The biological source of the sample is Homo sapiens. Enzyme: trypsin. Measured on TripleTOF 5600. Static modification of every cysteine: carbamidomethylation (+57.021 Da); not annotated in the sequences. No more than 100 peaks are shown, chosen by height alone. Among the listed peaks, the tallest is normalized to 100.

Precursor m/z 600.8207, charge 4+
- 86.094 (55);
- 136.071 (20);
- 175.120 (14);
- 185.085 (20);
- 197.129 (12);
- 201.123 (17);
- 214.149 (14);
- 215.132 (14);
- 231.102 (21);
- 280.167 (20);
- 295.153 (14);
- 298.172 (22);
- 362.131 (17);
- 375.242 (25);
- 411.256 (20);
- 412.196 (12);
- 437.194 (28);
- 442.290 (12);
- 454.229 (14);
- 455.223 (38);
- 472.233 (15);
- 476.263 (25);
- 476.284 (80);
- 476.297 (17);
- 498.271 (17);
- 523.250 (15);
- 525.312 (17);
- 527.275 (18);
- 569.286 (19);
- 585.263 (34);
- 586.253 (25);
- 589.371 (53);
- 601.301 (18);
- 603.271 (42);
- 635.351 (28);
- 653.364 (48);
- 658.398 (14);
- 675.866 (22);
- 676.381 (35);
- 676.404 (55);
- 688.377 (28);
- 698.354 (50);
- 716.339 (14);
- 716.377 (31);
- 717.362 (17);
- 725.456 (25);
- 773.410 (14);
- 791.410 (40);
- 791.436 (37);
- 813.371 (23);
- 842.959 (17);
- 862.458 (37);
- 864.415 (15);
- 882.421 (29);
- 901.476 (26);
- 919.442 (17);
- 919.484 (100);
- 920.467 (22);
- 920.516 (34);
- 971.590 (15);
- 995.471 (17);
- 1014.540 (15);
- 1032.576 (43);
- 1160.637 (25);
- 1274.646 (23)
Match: QLTEMLPSILNQLGADSLTSLR
Confidence: 99%
Other contenders: none
Modified residues: none
Elemental formula: C103H178N28O35S
Precursor mass error: -8.0 ppm
Share of listed intensity explained: 57%
Cleavages seen: 14 of 21
Protein match: Transcription factor BTF3 (BTF3, P20290)
Protein's organism: Homo sapiens
Precursor neutral mass: 2399.254 Da
Assigned peaks:
175.120	y1 +R
375.242	y3 +SL
476.284	y4 +T
589.371	y5 +L
676.404	y6 +S
791.436	y7 +D
862.458	y8 +A
919.484	y9 +G
1032.576	y10 +L
1160.637	y11 +Q
1274.646	y12 +N
842.959	y16++
472.233	b4
603.271	b5 +M
716.377	b6 +L
658.398	y6-H2O
773.410	y7-H2O
901.476	y9-H2O
1014.540	y10-H2O
454.229	b4-H2O
455.223	b4-NH3
585.263	b5-H2O
586.253	b5-NH3
698.354	b6-H2O
688.377	a6
201.123	internal-SI
653.364	internal-PSILNQ
86.094	imm. L/I